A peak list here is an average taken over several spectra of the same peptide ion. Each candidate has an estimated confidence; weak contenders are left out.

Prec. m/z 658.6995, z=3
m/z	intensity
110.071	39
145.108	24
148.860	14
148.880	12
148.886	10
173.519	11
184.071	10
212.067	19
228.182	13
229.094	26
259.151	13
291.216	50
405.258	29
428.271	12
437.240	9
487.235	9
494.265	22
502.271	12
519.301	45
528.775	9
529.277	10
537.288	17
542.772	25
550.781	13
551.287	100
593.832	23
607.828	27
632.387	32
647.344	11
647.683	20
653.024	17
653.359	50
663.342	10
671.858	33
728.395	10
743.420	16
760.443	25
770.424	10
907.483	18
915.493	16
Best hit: [iTRAQ4plex]-NNNK[iTRAQ4plex]NNNIQINNK[iTRAQ4plex]
Chance of being right: 99%
Modified residues: an iTRAQ 4-plex tag on the N-terminus, an iTRAQ 4-plex tag on K4 and an iTRAQ 4-plex tag on K13
Elemental formula: C73[13C]9H140N27[15N]3O26
Theoretical neutral mass: 1973.0768 Da
Bond coverage: 10 of 12
What each peak is: 145.11 = whole tag | 229.09 = NN internal | 259.15 = b1 | 291.22 = y1 | 405.26 = y2 | 437.24 = b5++ | 487.24 = b3 | 494.27 = b6++ | 502.27 = y3-NH3 | 519.30 = y3 | 542.77 = b7-NH3++ | 551.29 = b7++ | 607.83 = b8++ | 632.39 = y4 | 653.02 = prec-NH3+++ | 663.34 = b9-NH3++ | 671.86 = b9++ | 728.40 = b10++ | 743.42 = y5-NH3 | 760.44 = y5

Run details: The sample was taken from Plasmodium falciparum. Dissociation method: HCD.